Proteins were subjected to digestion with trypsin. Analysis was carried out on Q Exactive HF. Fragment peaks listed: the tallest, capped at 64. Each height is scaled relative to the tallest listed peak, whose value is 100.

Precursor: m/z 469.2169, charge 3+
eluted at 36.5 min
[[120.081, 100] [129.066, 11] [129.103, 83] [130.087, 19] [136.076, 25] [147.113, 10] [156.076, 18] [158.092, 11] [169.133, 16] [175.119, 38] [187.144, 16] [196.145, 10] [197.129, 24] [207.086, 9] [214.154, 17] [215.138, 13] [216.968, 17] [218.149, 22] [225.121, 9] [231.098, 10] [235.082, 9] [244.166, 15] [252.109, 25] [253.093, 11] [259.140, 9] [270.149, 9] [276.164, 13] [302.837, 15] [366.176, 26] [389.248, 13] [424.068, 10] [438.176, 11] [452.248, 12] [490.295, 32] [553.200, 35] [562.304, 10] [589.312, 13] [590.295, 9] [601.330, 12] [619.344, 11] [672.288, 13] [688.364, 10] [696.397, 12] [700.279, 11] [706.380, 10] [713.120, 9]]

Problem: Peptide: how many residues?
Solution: Residues: 12.

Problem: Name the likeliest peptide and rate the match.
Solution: HNGEDFSETLTR
Confidence in the match: 99%

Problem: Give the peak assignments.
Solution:
120.081: Imm-F
158.092: y1-NH3
175.119: y1
187.144: internal TL-CO
197.129: internal TL-H2O
215.138: internal TL
231.098: internal ET
235.082: b2-NH3
252.109: b2
259.140: y2-NH3
276.164: y2
389.248: y3
438.176: b4
490.295: y4
553.200: b5
601.330: y5-H2O
619.344: y5
688.364: y6-H2O
700.279: b6
706.380: y6

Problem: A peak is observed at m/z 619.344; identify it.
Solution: mz=619.344; ion=y5; description=the last 5 residues (ETLTR), charge 1+

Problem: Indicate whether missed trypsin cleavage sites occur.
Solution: Count: 0.

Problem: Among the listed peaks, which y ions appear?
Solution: y1, y2, y3, y4, y5 and y6.